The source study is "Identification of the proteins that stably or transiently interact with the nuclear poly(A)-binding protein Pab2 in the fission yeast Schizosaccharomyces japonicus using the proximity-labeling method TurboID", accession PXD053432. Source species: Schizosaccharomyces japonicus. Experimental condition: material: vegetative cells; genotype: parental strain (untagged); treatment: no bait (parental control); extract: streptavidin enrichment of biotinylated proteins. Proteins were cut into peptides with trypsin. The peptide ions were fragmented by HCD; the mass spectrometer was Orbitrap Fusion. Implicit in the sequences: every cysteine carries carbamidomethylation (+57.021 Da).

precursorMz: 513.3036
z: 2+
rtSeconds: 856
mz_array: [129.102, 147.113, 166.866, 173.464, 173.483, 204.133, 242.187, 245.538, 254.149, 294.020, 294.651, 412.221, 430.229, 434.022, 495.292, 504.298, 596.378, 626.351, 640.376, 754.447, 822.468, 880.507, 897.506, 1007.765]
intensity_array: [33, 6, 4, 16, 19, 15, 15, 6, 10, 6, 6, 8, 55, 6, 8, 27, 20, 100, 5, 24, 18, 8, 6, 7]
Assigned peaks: 129.102 y1-H2O; 147.113 y1; 204.133 y2; 242.187 int. LK; 254.149 b3-H2O; 412.221 y4-H2O; 430.229 y4; 504.298 p-H2O++; 596.378 b6; 626.351 y6; 754.447 y7; 822.468 b8
Plausible peptides:
1) GTLKPVPEGK, 0.99
Modified residues: none
Formula: C46H80N12O14
Calculated mass: 1024.5917 Da
Explained intensity: 77%
Bond coverage: 5 of 9
Organism: Schizosaccharomyces japonicus